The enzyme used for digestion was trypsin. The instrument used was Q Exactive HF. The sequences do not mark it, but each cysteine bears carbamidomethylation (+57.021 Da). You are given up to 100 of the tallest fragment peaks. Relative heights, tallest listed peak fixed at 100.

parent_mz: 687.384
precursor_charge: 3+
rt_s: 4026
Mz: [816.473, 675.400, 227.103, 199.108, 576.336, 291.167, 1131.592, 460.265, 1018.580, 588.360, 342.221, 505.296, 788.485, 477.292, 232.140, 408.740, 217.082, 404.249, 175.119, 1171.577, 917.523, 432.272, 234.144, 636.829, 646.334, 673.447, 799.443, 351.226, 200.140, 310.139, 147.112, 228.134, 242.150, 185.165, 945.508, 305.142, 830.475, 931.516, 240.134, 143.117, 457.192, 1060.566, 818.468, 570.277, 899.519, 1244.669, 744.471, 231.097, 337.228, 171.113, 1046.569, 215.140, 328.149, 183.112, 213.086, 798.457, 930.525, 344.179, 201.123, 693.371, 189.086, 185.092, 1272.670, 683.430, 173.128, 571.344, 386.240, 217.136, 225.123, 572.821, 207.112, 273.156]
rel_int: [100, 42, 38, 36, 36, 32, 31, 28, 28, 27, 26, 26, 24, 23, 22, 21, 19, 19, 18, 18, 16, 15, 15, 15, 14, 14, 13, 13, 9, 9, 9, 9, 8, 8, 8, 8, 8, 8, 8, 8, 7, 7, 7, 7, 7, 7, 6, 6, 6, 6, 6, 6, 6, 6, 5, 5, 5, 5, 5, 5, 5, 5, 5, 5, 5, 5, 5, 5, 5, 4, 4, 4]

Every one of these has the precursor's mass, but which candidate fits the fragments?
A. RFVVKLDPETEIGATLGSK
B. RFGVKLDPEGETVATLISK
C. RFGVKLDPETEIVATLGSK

RFGVKLDPETEIVATLGSK, candidate C. The number of matched b and y ions is 6 for A, 9 for B and 19 for C.

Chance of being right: 99%
Interpreted peaks: y1 (147.112), y2 (234.144), y3 (291.167), y4 (404.249), y5 (505.296), y6 (576.336), y7 (675.400), y8 (788.485), y9 (917.523), y10 (1018.580), y12 (1244.669), b4 (460.265), b5 (588.360), b6++ (351.226), b7 (816.473), b7++ (408.740), b11 (1272.670), b11++ (636.829), b12++ (693.371), y3-H2O (273.156), y4-H2O (386.240), y9-H2O (899.519), b6-H2O (683.430), b6-H2O++ (342.221), b7-H2O (798.457), b7-NH3 (799.443), a4 (432.272), internal VA-CO (143.117), internal VA (171.113), internal DP-CO (185.092), internal PE-CO (199.108), internal DP (213.086), internal TL (215.140), internal PE (227.103), internal ET (231.097), internal PET-H2O (310.139), internal PET (328.149), internal TEI (344.179), internal PETE (457.192), internal PETEI (570.277)